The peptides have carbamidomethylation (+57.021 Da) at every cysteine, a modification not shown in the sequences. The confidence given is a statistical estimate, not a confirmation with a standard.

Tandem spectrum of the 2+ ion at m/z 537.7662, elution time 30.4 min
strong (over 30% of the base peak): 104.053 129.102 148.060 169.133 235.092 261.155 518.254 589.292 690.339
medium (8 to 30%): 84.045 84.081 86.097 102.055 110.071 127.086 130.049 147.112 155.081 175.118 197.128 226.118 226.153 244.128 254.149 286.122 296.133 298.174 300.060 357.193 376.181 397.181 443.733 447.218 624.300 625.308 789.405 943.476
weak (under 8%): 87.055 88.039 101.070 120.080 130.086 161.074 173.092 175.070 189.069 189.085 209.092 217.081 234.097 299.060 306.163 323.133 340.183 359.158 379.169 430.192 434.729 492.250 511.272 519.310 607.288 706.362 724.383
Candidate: MGPVTAAADNK
Conf.: very strong, 99%
Chemical formula: C44H75N13O16S; Calculated monoisotopic mass: 1073.5175 Da; Share of listed intensity explained: 51%; Cleavages seen: 10 of 10; Protein: RAB1A (MEDL_18719, A0A8S3RBN7); Protein positions: 173-183; Species: Mytilus edulis; Precursor neutral mass: 1073.518 Da
Marked peaks:
m/z 147.112: y1
m/z 261.155: y2
m/z 376.181: y3
m/z 447.218: y4
m/z 518.254: y5
m/z 589.292: y6
m/z 690.339: y7
m/z 789.405: y8
m/z 443.733: y9^2+
m/z 943.476: y10
m/z 189.069: b2
m/z 286.122: b3
m/z 129.102: y1-H2O
m/z 130.086: y1-NH3
m/z 244.128: y2-NH3
m/z 359.158: y3-NH3
m/z 430.192: y4-NH3
m/z 434.729: y9-H2O^2+
m/z 161.074: a2
m/z 254.149: internal-GPV
m/z 298.174: internal-PVT
m/z 84.081: immonium K-NH3
m/z 87.055: immonium N
m/z 88.039: immonium D
m/z 104.053: immonium M

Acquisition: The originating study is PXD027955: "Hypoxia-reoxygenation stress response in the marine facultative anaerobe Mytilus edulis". The sample was obtained from Mytilus edulis. The sample: material: digestive gland mitochondria; extract: phosphoprotein enrichment; treatment: normoxic control. Digestion protease: trypsin. The mass spectrometer was Q Exactive.